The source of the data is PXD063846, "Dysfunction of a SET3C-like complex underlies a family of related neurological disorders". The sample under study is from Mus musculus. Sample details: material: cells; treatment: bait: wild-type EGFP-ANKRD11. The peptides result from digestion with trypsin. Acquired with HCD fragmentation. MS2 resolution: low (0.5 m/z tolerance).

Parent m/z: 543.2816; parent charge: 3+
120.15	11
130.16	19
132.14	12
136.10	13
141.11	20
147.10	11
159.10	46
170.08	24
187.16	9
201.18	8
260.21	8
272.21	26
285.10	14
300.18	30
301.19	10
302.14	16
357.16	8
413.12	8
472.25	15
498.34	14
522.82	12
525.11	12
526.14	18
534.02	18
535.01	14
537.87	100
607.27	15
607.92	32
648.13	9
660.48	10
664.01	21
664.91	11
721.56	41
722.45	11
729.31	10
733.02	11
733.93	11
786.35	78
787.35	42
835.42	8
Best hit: WDLFAC(cam)NYK(cam)LLK 65%
Fragment annotation:
120.15  immonium F
130.16  y1-NH3
136.10  immonium Y
147.10  y1
159.10  immonium W
187.16  y3²⁺
260.21  y2
302.14  b2
498.34  y7²⁺
534.02  y8²⁺
607.27  y9²⁺
664.01  y10²⁺
721.56  y5 or y11²⁺
835.42  y6